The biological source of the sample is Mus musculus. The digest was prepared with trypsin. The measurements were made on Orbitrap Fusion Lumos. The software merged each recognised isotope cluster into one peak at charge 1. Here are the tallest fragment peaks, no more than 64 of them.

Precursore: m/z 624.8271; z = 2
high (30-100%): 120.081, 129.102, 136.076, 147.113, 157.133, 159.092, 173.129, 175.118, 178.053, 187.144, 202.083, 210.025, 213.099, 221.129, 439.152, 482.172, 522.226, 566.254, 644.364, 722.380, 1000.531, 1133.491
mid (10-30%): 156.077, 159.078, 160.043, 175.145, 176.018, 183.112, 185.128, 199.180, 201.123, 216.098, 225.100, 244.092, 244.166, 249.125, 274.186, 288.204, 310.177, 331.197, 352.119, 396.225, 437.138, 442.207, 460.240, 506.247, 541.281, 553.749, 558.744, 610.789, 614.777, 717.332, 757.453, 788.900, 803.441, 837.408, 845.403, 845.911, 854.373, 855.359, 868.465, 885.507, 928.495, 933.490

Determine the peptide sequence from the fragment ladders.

Since the precursor at m/z 624.8271 has charge 2+, its neutral mass is 1247.640 Da.

The y-ion series, read from the C-terminus, with a start of 19.018 (water plus a proton):
y1 147.113: +128.095 = K
y2 244.166: +97.053 = P
y3 331.197: +87.031 = S
y4 460.240: +129.043 = E
y6 644.364: +184.124 = possibly A + L/I (order not shown)
y7 757.453: +113.089 = L/I
y8 885.507: +128.054 = Q
y9 1000.531: +115.024 = D
Step from the final y ion to the whole peptide (MH+): 248.12 = possibly F + T (order not shown)

These singly charged ions give only part of the sequence: (248.12 Da)DQL(184.124 Da)ESPK. L = Leu or Ile.

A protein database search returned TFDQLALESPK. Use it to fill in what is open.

- TF: calculated 248.116, observed 248.12
- AL: calculated 184.121, observed 184.124
Whole peptide: calculated 1247.640 Da, measured 1247.640.

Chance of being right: 99%
Fragment ions: 221.129 -> a2, 1000.531 -> y9, 120.081 -> immonium F, 129.102 -> y1-H2O, 147.113 -> y1, 644.364 -> y6, 331.197 -> y3, 249.125 -> b2, 757.453 -> y7, 868.465 -> y8-NH3, 244.166 -> y2, 460.240 -> y4, 885.507 -> y8